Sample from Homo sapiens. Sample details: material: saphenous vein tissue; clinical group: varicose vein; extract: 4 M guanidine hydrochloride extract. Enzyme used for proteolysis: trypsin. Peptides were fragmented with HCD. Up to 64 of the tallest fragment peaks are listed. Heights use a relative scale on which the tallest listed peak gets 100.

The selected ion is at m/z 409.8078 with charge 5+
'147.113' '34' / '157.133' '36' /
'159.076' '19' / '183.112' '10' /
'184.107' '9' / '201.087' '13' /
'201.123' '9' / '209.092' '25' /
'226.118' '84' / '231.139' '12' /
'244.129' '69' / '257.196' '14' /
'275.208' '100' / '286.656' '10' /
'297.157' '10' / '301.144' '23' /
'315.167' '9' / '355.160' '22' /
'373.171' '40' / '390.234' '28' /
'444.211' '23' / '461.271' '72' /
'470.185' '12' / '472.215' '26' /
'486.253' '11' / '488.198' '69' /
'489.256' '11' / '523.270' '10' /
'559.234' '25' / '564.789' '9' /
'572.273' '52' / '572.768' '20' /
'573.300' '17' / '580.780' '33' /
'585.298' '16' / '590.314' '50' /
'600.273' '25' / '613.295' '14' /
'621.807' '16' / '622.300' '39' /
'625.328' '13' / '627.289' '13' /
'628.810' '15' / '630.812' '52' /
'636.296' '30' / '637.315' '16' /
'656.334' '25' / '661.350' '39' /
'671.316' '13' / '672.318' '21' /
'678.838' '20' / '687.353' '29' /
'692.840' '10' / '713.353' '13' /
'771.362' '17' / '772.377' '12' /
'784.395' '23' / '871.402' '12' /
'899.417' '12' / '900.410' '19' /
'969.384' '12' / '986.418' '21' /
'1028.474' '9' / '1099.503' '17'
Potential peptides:
#1 LDKEN[Deamidated]AIDRAEQAEADKK, toss-up
#2 LDKEN[Deamidated]ALDRAEQAEADKK, toss-up
Mass alone cannot separate the I and L versions.
Measured neutral mass: 2044.003 Da
Peak annotations (best match):
y2 275.208
y4 461.271
internal-DKEN[Deamidated] 488.198
y11++ 630.812
y5 590.314
internal-DKE 373.171
y6 661.350
y11-NH3++ 622.300
y1 147.113
y12++ 687.353
y3 390.234
internal-DRAE 472.215
b5++ 301.144
internal-KEN[Deamidated]A 444.211
internal-DKE-H2O 355.160
b6 672.318
y12-NH3++ 678.838
y10++ 573.300
y11-H2O++ 621.807
b11++ 628.810
y2-H2O 257.196
y7-NH3 772.377
y4++ 231.139
b4 486.253
b12++ 692.840
y5-H2O++ 286.656
y10-NH3++ 564.789
internal-ADK 315.167
a2 201.123